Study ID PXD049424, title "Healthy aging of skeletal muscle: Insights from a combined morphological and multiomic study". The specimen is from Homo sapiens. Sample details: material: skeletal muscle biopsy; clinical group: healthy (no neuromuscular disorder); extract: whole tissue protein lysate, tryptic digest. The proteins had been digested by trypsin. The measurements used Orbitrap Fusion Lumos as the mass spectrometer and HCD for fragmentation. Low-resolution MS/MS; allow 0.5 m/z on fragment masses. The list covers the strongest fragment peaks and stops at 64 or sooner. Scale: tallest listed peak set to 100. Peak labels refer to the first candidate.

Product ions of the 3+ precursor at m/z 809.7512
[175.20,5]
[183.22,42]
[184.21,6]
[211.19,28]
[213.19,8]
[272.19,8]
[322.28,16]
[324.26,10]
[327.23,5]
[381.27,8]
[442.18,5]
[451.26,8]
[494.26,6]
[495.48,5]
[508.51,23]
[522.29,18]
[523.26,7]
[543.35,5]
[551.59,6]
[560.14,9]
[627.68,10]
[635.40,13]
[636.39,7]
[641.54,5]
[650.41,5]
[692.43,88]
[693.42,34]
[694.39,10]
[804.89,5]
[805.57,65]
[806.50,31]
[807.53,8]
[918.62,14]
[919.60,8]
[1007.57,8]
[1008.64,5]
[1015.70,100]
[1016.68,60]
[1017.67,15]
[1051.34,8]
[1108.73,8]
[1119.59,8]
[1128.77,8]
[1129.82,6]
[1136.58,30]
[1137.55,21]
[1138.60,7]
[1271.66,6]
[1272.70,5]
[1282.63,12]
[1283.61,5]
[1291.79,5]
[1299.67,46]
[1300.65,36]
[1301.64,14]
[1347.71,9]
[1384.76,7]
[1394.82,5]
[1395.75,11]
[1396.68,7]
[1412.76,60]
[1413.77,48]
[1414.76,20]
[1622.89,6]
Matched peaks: y9 (1015.70); y6 (692.43); y7 (805.57); y9 isotope (1016.68); b12 (1412.76); b12 isotope (1413.77); b11 (1299.67); b11 isotope (1300.65); y6 isotope (693.42); y7 isotope (806.50); b10 (1136.58); y9(2+) (508.51); b10 isotope (1137.55); y4 (522.29); y2 (322.28); y8 (918.62); y5 (635.40); b11-NH3 (1282.63); b10-H2O(2+) or b10-NH3(2+) (560.14); b10-NH3 (1119.59); y10 (1128.77); y18(2+) (1051.34); b9 (1007.57); b2 (213.19); y3 (451.26); y8 isotope (919.60); y5 isotope (636.39); y4 isotope (523.26); b14 (1622.89); y10 isotope (1129.82); b11(2+) (650.41); b11-H2O(2+) (641.54); y1 (175.20); b11-NH3 isotope (1283.61); b9 isotope (1008.64); y11 (1291.79); b4 (442.18); b3 (327.23)
Candidate sequences:
1. [Formyl]-IANDNSLNHEYLPILGLAEFR (80%)